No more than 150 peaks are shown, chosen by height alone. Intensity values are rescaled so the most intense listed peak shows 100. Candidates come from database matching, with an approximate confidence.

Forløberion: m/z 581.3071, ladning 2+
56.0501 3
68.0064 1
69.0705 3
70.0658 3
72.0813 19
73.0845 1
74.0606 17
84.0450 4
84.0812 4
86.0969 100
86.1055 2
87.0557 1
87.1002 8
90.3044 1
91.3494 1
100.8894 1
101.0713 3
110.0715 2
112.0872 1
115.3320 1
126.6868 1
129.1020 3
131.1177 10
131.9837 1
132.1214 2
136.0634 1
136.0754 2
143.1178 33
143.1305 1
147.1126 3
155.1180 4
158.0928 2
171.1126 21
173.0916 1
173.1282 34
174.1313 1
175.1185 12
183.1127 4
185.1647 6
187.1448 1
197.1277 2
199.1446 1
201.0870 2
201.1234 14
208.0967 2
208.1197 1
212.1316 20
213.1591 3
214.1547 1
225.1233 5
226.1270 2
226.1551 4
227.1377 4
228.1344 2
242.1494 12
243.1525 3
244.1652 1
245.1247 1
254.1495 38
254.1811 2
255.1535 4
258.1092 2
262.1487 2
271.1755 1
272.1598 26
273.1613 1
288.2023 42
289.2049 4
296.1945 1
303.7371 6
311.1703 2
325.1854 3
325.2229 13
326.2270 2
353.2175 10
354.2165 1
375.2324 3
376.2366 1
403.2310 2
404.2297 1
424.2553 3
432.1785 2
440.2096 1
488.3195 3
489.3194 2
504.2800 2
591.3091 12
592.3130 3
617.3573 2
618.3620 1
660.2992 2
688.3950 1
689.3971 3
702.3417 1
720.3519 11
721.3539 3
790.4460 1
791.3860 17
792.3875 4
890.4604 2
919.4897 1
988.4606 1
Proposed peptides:
1. GLTVAESTDLR (confidence 99%)
Mods: none; Theoretical neutral mass: 1160.6037 Da; Bonds covered: 9 of 10; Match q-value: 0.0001; From protein: Large ribosomal subunit protein uL10 (rplJ, A0A3F3HHF4); Protein positions: 33-43; Precursor neutral mass: 1160.600 Da; Order taken from the database: G1-L2
Peak labels: V immonium = 72.0813, V immonium iso1 = 73.0845, T immonium = 74.0606, E-H2O immonium = 84.0450, L/I immonium = 86.0969, L/I immonium iso1 = 87.1002, R-NH3 immonium = 112.0872, a2 = 143.1178, y1-NH3 = 158.0928, b2 = 171.1126, int(AE-CO) = 173.0916, int(TV-CO) = 173.1282, int(TV-CO) iso1 = 174.1313, y1 = 175.1185, int(TV-H2O) = 183.1127, int(AE) = 201.0870, int(TV) = 201.1234, a3 = 244.1652, b3-H2O = 254.1495, b3-H2O iso1 = 255.1535, y2-NH3 = 271.1755, b3 = 272.1598, b3 iso1 = 273.1613, y2 = 288.2023, y2 iso1 = 289.2049, b4-H2O = 353.2175, y3 = 403.2310, b5-H2O = 424.2553, y4 = 504.2800, y5 = 591.3091, y5 iso1 = 592.3130, y6-H2O = 702.3417, y6 = 720.3519, y6 iso1 = 721.3539, y7 = 791.3860, y7 iso1 = 792.3875, y8 = 890.4604

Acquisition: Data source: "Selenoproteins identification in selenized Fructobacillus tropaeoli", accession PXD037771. Biological source: Fructobacillus tropaeoli. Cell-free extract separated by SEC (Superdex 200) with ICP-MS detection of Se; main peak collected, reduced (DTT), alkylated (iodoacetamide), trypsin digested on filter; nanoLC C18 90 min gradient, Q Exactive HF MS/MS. Experimental condition: strain: CRL 2034; material: cell-free extract; medium: MRSf; time: 24 h growth; extract: size-exclusion chromatography selenium peak fraction, trypsin digest. Proteins were proteolysed with trypsin. Which instrument and fragmentation? Q Exactive HF and HCD.